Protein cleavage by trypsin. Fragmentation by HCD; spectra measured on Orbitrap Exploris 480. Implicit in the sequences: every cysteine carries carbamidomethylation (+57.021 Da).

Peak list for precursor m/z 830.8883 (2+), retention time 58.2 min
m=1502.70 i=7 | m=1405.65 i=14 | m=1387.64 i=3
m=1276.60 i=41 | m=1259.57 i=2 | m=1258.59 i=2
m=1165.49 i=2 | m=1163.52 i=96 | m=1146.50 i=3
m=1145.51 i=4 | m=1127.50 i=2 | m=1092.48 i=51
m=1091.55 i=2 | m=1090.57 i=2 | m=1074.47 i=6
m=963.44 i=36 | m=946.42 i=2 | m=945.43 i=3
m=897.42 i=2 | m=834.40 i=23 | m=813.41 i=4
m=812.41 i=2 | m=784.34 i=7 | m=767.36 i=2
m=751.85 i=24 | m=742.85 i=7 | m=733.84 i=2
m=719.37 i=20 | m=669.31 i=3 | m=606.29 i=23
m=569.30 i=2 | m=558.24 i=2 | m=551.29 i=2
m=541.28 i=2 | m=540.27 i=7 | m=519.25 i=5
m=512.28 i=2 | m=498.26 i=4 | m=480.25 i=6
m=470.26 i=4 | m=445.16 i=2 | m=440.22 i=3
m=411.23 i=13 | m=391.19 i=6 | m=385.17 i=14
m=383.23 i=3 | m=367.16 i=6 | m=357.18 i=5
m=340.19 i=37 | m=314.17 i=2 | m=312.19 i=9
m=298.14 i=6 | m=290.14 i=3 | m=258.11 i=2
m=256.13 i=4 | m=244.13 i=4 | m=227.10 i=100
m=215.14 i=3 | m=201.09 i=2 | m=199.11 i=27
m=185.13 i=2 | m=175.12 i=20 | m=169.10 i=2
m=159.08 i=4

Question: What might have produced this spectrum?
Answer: SAPEIAEEDISQTDR (0.99)

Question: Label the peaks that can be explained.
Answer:
* 227.10 = int(PE)
* 1163.52 = y10
* 1092.48 = y9
* 1276.60 = y11
* 340.19 = int(PEI)
* 963.44 = y8
* 199.11 = int(PE-CO)
* 751.85 = y13 2+
* 834.40 = y7
* 606.29 = y5
* 719.37 = y6
* 175.12 = y1
* 1405.65 = y12
* 385.17 = b4
* 411.23 = int(APEI)
* 1502.70 = y13
* 540.27 = int(PEIAE)
* 742.85 = y13-H2O 2+
* 367.16 = b4-H2O
* 391.19 = y3
* 480.25 = b5-H2O
* 298.14 = int(APE)
* 1074.47 = y9-H2O
* 519.25 = y4
* 357.18 = a4
* 498.26 = b5
* 470.26 = a5
* 159.08 = b2
* 1145.51 = y10-H2O
* 256.13 = b3
* 1387.64 = y12-H2O
* 669.31 = int(PEIAEE)
* 945.43 = y8-H2O
* 1146.50 = y10-NH3
* 290.14 = y2
* 1258.59 = y11-H2O
* 314.17 = int(EIA)
* 551.29 = b6-H2O
* 185.13 = int(IA)
* 201.09 = int(AE)
* 1259.57 = y11-NH3
* 169.10 = int(AP)
* 445.16 = int(AEED)

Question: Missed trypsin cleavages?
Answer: No site was missed.

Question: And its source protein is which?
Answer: Nesprin-1 (A0A8R2LZE5), residues 11583 to 11597; number of other genes with the same peptide: 8.